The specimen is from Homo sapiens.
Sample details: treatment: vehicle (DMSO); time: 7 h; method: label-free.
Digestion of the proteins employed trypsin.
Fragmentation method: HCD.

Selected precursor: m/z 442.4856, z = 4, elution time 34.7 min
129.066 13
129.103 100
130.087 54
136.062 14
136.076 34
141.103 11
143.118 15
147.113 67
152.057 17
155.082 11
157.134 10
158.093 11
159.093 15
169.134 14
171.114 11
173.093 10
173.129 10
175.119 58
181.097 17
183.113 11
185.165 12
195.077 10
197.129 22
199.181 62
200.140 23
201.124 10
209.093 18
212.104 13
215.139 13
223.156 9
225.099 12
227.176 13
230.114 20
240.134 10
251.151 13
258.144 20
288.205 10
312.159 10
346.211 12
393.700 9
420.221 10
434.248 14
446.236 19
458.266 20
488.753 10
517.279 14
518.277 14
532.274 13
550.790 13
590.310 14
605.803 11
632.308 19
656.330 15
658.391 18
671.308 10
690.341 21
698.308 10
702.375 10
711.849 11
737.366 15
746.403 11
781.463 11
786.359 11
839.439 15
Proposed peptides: {"LITQTFSHHN[Deamidated]QLAQK": "60%", "LITQTFSHHNQ[Deamidated]LAQK": "30%"}
Too few site-determining ions to place the modification firmly.
Protein match: Nuclear migration protein nudC (NUDC, Q9Y266)
Protein positions: 54-68
Species: Homo sapiens
Observed mass: 1765.913 Da
Ions assigned, taking the likeliest candidate:
* 147.113 = y1
* 346.211 = y3
* 702.375 = y6
* 839.439 = y7
* 420.221 = y7 2+
* 488.753 = y8 2+
* 532.274 = y9 2+
* 605.803 = y10 2+
* 656.330 = y11 2+
* 227.176 = b2
* 129.103 = y1-H2O
* 130.087 = y1-NH3
* 258.144 = y2-NH3
* 711.849 = y12-NH3 2+
* 199.181 = a2